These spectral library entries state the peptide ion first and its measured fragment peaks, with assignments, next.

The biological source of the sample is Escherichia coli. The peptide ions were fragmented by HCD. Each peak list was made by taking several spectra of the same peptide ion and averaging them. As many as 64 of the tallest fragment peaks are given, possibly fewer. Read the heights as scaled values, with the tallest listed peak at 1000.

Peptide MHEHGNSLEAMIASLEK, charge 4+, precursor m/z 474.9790
131.081 118;
136.075 248;
141.065 64;
147.112 322 = y1;
157.133 66;
159.076 105;
159.091 187;
170.060 53;
173.128 345;
175.119 346;
185.128 75;
185.164 165;
186.087 472;
196.144 83;
197.128 223;
199.107 58;
201.087 53;
201.123 256;
213.159 112;
213.839 92;
214.154 121;
215.102 49;
215.139 59;
217.136 110;
219.148 112;
222.123 63;
228.133 94;
233.164 168;
240.134 91;
243.133 151;
244.092 177;
254.149 305;
258.145 492 = y2-H2O;
261.159 72;
269.106 107 = b2;
276.155 332 = y2;
288.118 50;
289.161 327;
301.777 566;
376.185 219;
388.149 64 = b7-H2O 2+;
389.238 201 = y3;
397.155 110 = b7 2+;
439.699 73;
444.692 66 = b8-H2O 2+;
453.696 51 = b8 2+;
485.233 338;
498.115 127;
498.287 243;
518.217 164 = b9 2+;
522.302 72;
529.296 63 = y5-H2O;
547.308 1000 = y5;
553.737 156 = b10 2+;
599.248 485;
616.274 411;
660.391 455 = y6;
706.271 74 = b6;
775.291 173 = b7-H2O;
793.301 211 = b7;
820.373 62;
906.387 86 = b8;
1035.428 113 = b9;
1106.465 276 = b10
Confidence in the match: 99%

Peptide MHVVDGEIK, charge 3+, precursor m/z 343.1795
72.081 265 = imm. V;
84.045 67 = imm. E-H2O;
84.081 162 = imm. K-NH3;
86.097 1000 = imm. L/I;
88.040 75 = imm. D;
102.055 55 = imm. E;
104.053 69 = imm. M;
110.072 130 = imm. H;
120.081 66;
127.087 26;
129.102 326 = y1-H2O;
130.065 35;
130.086 130 = y1-NH3;
136.076 121;
141.066 29;
141.102 81;
142.123 45;
143.118 240;
147.113 230 = y1;
159.077 153 = internal GE-CO;
159.090 39;
166.061 28;
169.097 41;
171.113 29;
173.129 26;
175.119 139;
185.165 47;
187.071 56 = internal GE;
187.144 89;
196.126 72;
199.180 70;
201.123 48;
215.139 46;
220.128 95;
221.103 31;
226.119 37;
237.134 33 = internal HV;
244.129 41;
252.080 29;
255.146 56;
260.197 119 = y2;
269.107 292 = b2;
272.171 34;
286.500 43;
291.143 68;
302.099 56 = internal DGE;
333.188 81;
359.203 69;
364.678 182;
368.175 205 = b3;
371.229 31 = y3-H2O;
375.235 29;
429.248 36;
446.266 97 = y4;
472.287 155;
561.287 35 = y5;
573.336 206;
574.274 26;
574.357 44;
614.292 27;
631.295 107;
689.392 29;
728.348 69;
760.433 37
Confidence in the match: 99%